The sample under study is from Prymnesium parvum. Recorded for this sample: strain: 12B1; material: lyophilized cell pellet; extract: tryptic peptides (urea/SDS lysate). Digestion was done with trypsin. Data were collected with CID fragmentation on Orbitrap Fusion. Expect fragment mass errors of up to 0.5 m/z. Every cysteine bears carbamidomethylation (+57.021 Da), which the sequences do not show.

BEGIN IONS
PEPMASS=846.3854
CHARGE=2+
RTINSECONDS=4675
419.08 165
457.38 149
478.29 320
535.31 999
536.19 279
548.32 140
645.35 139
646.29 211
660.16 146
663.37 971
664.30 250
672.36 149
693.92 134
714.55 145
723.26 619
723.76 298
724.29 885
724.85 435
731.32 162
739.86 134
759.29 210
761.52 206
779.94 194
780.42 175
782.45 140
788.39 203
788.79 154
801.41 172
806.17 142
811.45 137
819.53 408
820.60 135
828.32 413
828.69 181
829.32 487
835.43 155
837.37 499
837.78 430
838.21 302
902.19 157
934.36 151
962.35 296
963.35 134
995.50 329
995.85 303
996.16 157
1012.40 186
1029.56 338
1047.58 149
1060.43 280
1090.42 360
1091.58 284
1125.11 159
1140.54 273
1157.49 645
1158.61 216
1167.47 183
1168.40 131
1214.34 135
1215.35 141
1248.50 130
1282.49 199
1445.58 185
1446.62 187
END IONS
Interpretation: FVYDSM(ox)NGVQGPYAK (confidence 99%)
Calculated monoisotopic mass: 1690.7661 Da | Bond coverage: 8 of 14 | Taxon: Prymnesium parvum | Precursor neutral mass: 1690.756 Da | Order not shown by the fragments: F1-V2, S5-M6, G8-V9, P12-K15
Marked peaks: 535.31 y5; 663.37 y6; 1157.49 b10; 723.26 y13^2; 837.37 precursor-H2O^2; 819.53 y8; 1029.56 b9; 478.29 y4; 536.19 y5 M+1; 1140.54 b10-NH3; 664.30 y6 M+1; 1158.61 b10 M+1; 646.29 y6-NH3; 759.29 b6; 1282.49 y12; 1446.62 a13; 1012.40 b9-NH3; 1445.58 y13; 1167.47 y11; 731.32 a6; 645.35 y6-H2O; 820.60 y8 M+1; 1168.40 y11 M+1